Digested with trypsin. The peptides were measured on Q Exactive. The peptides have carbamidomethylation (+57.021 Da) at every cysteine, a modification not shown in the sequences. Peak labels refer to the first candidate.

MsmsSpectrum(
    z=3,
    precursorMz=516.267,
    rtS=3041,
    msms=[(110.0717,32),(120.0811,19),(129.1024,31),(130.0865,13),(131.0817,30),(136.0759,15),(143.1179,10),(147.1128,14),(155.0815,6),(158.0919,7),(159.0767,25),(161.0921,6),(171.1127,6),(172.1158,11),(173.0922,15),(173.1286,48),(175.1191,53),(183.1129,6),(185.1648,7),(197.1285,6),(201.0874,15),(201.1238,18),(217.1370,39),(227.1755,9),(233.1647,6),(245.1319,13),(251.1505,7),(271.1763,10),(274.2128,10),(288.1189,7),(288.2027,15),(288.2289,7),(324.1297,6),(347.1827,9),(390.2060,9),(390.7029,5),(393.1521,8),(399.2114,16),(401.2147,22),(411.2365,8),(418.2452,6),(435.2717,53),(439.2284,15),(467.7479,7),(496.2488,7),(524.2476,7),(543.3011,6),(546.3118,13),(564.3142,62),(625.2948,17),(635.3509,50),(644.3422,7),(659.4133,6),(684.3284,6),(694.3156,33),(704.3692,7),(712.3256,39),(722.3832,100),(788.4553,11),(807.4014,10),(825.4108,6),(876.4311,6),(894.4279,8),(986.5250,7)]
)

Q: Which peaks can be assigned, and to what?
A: 175.1191 y1 +R | 288.2027 y2 +I | 435.2717 y3 +F | 564.3142 y4 +E | 635.3509 y5 +A | 722.3832 y6 +S | 439.2284 b4 | 496.2488 b5 +G | 625.2948 b6 +E | 712.3256 b7 +S | 825.4108 b8 +I | 158.0919 y1-NH3 | 271.1763 y2-NH3 | 704.3692 y6-H2O | 694.3156 b7-H2O | 807.4014 b8-H2O | 894.4279 b9-H2O | 161.0921 a2 | 411.2365 a4 | 684.3284 a7 | 131.0817 int SA-CO | 159.0767 int SA | 173.0922 int AE-CO | 173.1286 int SL-CO | 183.1129 int SL-H2O | 201.0874 int AE | 201.1238 int SL | 251.1505 int LH | 288.1189 int SAE | 324.1297 int HGE | 110.0717 imm(H) | 120.0811 imm(F)

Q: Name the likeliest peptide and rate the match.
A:
1. TSLHGESISAEFIR (prob. 0.99)